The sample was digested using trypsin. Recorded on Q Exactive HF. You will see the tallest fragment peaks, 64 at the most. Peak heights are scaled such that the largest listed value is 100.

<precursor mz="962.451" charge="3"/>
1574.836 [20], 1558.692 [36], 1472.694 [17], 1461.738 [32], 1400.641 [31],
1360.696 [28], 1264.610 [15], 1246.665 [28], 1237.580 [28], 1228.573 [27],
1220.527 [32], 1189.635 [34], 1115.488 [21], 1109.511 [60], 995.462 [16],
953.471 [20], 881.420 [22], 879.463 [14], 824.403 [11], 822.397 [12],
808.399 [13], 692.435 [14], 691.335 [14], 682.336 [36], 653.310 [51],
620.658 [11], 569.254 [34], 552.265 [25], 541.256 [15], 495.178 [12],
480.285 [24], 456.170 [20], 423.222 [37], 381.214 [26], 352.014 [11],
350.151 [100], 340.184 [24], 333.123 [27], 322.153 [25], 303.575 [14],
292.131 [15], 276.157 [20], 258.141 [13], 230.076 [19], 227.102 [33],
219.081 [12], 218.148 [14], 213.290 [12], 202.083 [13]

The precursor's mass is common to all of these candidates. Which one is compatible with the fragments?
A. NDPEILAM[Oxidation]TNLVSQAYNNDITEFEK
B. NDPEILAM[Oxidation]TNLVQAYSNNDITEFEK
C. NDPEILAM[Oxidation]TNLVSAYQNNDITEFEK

C; NDPEILAM[Oxidation]TNLVSAYQNNDITEFEK.

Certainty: confident, 99%
Peak identities: {"a2": 202.083, "internal AM[Oxidation]": 219.081, "internal PE": 227.102, "b2": 230.076, "y2-H2O": 258.141, "y2": 276.157, "internal PEI": 340.184, "y3": 423.222, "b4": 456.170, "a5": 541.256, "y4": 552.265, "b5": 569.254, "y5": 653.310, "b6": 682.336, "y7": 881.420, "y8": 995.462, "y9": 1109.511, "b10": 1115.488, "y10-NH3": 1220.527, "b11": 1228.573, "y10": 1237.580, "y11": 1400.641, "y13": 1558.692}